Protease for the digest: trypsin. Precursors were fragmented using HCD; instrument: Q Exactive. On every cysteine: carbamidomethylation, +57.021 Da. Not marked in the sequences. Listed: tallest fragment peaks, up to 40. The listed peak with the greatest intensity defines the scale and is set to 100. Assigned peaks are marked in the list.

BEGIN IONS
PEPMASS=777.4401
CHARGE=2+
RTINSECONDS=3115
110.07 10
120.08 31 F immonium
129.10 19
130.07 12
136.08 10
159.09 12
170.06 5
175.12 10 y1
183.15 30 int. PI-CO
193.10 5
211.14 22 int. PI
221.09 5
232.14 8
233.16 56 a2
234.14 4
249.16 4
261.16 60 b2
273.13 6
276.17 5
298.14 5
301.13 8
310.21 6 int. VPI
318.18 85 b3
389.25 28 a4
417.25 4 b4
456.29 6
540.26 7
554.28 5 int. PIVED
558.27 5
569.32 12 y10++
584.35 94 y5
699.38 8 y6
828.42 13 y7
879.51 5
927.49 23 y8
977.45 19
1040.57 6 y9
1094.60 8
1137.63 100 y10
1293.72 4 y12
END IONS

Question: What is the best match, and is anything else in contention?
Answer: LFGVPIVEDPQLAR [99%]

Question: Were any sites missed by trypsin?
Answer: Missed cleavages: none.

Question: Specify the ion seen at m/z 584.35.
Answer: m/z 584.35 is y5: the last 5 residues (PQLAR), charge 1+.

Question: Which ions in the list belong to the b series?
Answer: b2, b3 and b4.

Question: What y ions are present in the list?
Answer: y1, y5, y6, y7, y8, y9, y10 and y12.